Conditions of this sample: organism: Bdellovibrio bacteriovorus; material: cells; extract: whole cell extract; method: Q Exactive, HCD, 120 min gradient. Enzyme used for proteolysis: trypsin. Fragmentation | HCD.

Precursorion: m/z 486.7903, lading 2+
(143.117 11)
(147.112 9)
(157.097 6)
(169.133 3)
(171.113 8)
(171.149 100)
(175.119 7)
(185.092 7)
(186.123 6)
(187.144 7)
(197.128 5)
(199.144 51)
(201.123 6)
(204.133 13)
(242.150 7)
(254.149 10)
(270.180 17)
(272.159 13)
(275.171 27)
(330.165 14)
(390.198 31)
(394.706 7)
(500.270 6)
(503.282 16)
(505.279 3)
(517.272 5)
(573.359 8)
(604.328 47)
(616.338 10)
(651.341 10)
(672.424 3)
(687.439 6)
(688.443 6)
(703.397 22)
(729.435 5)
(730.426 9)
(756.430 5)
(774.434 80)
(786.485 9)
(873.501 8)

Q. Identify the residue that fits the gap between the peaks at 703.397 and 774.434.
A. Here the gap is 71.037, a match for alanine (A) with its residue mass of 71.037.

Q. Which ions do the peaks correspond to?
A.
147.112  y1 +K
204.133  y2 +G
275.171  y3 +A
390.198  y4 +D
503.282  y5 +I
604.328  y6 +T
703.397  y7 +V
774.434  y8 +A
873.501  y9 +V
199.144  b2 +VV
270.180  b3 +A
186.123  y2-H2O
756.430  y8-H2O
171.149  a2
143.117  VA-CO internal
171.113  VA internal
201.123  VT internal
254.149  AVT-H2O internal
272.159  AVT internal
330.165  TID internal

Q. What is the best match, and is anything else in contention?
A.
#1 VVAVTIDAGK (99%)

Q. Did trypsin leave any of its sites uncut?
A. No.

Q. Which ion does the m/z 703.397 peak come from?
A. That peak, m/z 703.397, is y7: the last 7 residues (VTIDAGK), charge 1+.

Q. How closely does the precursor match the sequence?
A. m/z calculated: 486.7898. Resulting error: +0.9 ppm.

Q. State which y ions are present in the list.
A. y1, y2, y3, y4, y5, y6, y7, y8 and y9.